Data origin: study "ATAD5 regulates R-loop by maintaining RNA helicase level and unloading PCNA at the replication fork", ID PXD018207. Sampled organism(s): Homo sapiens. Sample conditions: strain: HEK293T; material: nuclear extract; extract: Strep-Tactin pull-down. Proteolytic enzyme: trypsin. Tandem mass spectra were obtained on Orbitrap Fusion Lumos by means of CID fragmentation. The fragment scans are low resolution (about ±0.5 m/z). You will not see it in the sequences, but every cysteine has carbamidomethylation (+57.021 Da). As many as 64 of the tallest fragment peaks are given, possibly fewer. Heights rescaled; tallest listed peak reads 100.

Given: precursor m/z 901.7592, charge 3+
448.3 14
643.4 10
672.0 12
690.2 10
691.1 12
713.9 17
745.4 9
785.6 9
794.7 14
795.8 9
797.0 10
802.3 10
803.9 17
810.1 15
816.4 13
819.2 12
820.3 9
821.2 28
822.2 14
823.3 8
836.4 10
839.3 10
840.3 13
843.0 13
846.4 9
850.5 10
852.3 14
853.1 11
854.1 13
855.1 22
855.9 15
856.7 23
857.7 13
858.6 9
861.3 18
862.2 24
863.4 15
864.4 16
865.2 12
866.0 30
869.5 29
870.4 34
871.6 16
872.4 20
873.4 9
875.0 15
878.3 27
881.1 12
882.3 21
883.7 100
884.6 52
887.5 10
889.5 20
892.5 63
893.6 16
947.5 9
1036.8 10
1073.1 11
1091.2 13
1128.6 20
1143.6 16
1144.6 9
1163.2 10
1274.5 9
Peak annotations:
| m/z | ion |
|---|---|
| 448.3 | y4+ |
| 889.5 | y9+ |
| 1274.5 | y12+ |
| 866.0 | y17++ |
| 1143.6 | b10+ |
| 672.0 | b12++ |
| 1036.8 | b19++ |
| 872.4 | y9-NH3+ |
| 892.5 | y18-H2O++ |
| 745.4 | y14++ or a6+ |
| 1128.6 | b21++ or y11-NH3+ |
| 873.4 | y9-NH3+ iso1 |
| 1144.6 | b10+ iso1 |
Call: (+42.01)-CQNSKLEAAVAQSEQQGEAALSDAR - 35%
Neutral mass: 2702.256 Da